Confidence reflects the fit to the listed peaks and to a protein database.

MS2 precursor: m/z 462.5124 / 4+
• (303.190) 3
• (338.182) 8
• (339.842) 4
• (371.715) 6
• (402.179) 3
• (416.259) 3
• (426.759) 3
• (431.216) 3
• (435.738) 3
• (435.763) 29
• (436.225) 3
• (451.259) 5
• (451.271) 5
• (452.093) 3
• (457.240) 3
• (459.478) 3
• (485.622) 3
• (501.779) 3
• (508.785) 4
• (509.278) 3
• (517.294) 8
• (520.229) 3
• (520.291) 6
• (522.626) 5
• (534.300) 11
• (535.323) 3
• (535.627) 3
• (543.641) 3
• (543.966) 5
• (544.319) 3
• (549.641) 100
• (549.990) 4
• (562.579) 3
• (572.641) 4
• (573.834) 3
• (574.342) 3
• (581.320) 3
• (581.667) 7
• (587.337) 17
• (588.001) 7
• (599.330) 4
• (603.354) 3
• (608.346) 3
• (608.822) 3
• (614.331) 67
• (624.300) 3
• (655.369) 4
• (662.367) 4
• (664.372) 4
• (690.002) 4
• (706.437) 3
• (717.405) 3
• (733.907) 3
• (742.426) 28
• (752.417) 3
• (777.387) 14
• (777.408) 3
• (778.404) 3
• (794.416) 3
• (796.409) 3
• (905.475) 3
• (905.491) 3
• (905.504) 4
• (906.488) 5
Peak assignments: 338.182 -> y2 +YR, 451.271 -> y3 +L, 614.331 -> y4 +Y, 742.426 -> y5 +K, 371.715 -> y5++, 435.763 -> y6++ +K, 664.372 -> y10++, 549.641 -> y12+++ +YR, 587.337 -> y13+++ +L, 520.291 -> b4, 655.369 -> y10-H2O++, 733.907 -> y11-NH3++, 717.405 -> b6-NH3, 608.346 -> b10-H2O++, 534.300 -> internal YRLT
Match: SLYRLTQDKKYLYR
Conf.: very strong, 99%
Alternatives: none in contention
Intensity explained: 62%
Bonds covered: 8 of 13
From protein: LanC-like protein 2 (Lancl2, Q9JJK2)
Protein's organism: Mus musculus
Measured neutral mass: 1846.020 Da

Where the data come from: Sample organism: Mus musculus. Conditions of this sample: material: cerebellum; extract: endogenous peptide extract. No enzymatic digestion preceded the measurement of these peptides. MS instrument: timsTOF HT.